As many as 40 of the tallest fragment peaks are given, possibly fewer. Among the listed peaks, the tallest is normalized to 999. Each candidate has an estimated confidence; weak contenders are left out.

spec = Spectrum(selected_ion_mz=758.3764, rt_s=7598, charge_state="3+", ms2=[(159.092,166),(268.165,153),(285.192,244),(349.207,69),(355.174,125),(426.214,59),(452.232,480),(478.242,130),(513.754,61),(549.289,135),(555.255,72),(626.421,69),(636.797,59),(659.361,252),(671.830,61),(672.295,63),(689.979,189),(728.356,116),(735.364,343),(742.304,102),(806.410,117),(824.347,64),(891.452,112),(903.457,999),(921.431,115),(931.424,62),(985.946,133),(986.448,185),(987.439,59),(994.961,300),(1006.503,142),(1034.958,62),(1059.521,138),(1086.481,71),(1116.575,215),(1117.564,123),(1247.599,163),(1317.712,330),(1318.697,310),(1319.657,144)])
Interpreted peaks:
imm W: 159.092
b2-NH3: 268.165
b2: 285.192
y3: 349.207
internal PAW: 355.174
internal PAWA: 426.214
y8++: 452.232
y4: 478.242
b8++: 513.754
y5: 549.289
internal PAWAE: 555.255
y14++: 728.356
y6: 735.364
y7: 806.410
y8: 903.457
y17-H2O++: 921.431
y18-H2O++: 985.946
y18-NH3++: 986.448
y18++: 994.961
y11: 1116.575
y12: 1247.599
Putative peptide: [Carbamyl]-LKEEFQHAMGGVPAWAETTK
Estimated probability: 99%
Modified residues: carbamylation on the N-terminus
Mass error: +5.6 ppm
Share of listed intensity explained: 64%
Order not fixed by the main ion series: L1-K2, E3-Q6, H7-A8, G10-V12, T18-K20

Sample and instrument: Organism(s): Homo sapiens. Sample conditions: strain: LoVo. Protein digestion was performed with trypsin. Peptides were fragmented with HCD.